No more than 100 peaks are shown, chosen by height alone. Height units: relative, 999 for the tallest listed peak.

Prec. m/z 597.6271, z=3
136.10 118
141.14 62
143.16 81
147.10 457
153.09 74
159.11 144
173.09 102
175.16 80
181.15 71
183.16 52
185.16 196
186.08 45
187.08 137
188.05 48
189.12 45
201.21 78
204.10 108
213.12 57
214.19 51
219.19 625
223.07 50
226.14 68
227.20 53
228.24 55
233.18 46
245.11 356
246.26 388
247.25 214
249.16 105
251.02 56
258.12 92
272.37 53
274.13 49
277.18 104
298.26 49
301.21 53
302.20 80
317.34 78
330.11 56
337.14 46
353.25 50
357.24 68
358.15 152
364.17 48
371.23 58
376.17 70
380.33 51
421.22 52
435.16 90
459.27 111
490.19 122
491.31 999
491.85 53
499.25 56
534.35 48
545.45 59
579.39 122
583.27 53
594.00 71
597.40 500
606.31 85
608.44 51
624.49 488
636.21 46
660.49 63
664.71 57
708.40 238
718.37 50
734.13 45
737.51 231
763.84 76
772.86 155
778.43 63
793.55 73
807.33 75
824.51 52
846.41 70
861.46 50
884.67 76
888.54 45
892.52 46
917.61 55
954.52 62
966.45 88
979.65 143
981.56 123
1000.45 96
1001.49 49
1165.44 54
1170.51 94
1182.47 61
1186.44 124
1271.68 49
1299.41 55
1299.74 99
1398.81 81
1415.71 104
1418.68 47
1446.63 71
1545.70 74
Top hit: VFESYADYRDWLVK (confidence 99%)
PTMs: none | Formula: C85H119N19O24 | Monoisotopic mass: 1789.8675 Da | Error: -4.5 ppm | Share of listed intensity explained: 26% | Bonds covered: 9 of 13 | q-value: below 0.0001 | Measured neutral mass: 1789.859 Da | Order not fixed by the main ion series: S4-Y5, A6-D7, Y8-R9, W11-L12
Fragment assignments:
- immonium Y, 136.10
- y1, 147.10
- immonium W, 159.11
- a2, 219.19
- y2-18, 228.24
- y2, 246.26
- b3-18, 358.15
- b3, 376.17
- y7^2+, 490.19
- y4, 545.45
- y9^2+, 583.27
- b5-18, 608.44
- y5, 660.49
- y12^2+, 772.86
- y13^2+, 846.41
- y7, 979.65
- y11, 1415.71
- b12, 1545.70

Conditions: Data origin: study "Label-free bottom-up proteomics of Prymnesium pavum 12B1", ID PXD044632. Taxon: Prymnesium parvum. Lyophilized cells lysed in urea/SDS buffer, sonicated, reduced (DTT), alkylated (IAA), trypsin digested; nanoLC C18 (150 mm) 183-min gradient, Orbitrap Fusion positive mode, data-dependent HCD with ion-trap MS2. The sample: strain: 12B1; material: lyophilized cell pellet; extract: tryptic peptides (urea/SDS lysate). Peptides were produced with trypsin as the protease. Instrument: Orbitrap Fusion; fragmentation: HCD. Fragment tolerance: 0.5 m/z.